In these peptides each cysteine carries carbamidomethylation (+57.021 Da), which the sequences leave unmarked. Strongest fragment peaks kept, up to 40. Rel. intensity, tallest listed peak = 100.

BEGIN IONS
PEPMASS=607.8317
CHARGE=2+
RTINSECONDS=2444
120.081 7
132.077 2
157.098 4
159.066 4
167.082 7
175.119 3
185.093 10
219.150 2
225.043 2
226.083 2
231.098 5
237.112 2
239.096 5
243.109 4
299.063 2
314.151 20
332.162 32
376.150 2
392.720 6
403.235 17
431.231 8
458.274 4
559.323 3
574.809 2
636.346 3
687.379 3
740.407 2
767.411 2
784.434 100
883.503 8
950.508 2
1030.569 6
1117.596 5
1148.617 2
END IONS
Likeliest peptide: PSFVPQTPSVR (prob. 99%)
Modifications: none
Molecular formula: C55H87N15O16
Explained intensity: 85%
Cleavages seen: 8 of 10
Peak assignments: y1 175.12, y4 458.27, y5 559.32, y6 687.38, y7 784.43, y7 2+ 392.72, y8 883.50, y9 1030.57, y10 1117.60, b2 185.09, b3 332.16, b4 431.23, y7-NH3 767.41, b2-H2O 167.08, b3-H2O 314.15, a2 157.10, a4 403.24, Imm-F 120.08

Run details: Derived from Homo sapiens. The digest was prepared with trypsin. Which fragmentation method? HCD.